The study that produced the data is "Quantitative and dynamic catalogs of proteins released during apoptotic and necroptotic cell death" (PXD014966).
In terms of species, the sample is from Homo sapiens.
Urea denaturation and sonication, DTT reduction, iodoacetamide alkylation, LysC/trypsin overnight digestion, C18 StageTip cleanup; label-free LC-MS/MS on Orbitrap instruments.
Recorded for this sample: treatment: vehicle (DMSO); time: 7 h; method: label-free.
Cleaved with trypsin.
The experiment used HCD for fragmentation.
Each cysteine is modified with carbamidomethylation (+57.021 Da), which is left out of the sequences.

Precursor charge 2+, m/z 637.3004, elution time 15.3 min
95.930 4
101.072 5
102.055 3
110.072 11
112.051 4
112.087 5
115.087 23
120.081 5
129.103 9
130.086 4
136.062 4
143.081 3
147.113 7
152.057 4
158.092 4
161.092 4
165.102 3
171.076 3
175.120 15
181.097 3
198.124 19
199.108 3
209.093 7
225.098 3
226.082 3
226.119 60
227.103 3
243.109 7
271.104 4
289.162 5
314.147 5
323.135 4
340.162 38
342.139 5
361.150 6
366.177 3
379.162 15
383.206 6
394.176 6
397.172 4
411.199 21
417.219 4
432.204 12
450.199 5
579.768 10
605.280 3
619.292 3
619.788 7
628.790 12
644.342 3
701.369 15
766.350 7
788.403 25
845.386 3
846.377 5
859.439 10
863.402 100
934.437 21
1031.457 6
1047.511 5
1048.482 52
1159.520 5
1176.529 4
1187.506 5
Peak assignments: 101.07 Imm-Q, 102.06 Imm-E, 112.09 Imm-R-NH3, 158.09 y(1)-NH3, 175.12 y(1), 198.12 a(2), 199.11 int. PE-CO, 209.09 b(2)-NH3, 226.12 b(2), 227.10 int. PE, 243.11 int. QN, 289.16 y(2), 314.15 int. QNA, 323.14 b(3)-NH3, 340.16 b(3), 383.21 a(4), 394.18 b(4)-NH3, 411.20 b(4), 417.22 y(3), 432.20 y(7)(2+), 579.77 y(10)-H2O(2+), 628.79 prec-NH3(2+), 766.35 y(6), 845.39 y(7)-H2O, 846.38 y(7)-NH3, 863.40 y(7), 934.44 y(8), 1031.46 y(9)-NH3, 1048.48 y(9), 1159.52 y(10)-NH3
Candidates, best first:
* PQNAPEGYQNR - secure, 99%
PTMs: none
Chemical formula: C53H80N18O19
Bonds covered: 7 of 10
Protein match: Cell division cycle protein 20 homolog (CDC20, Q12834)
Residues: 137-147
Neutral mass: 1272.586 Da
Order not shown by the fragments: P1-Q2, E6-Y8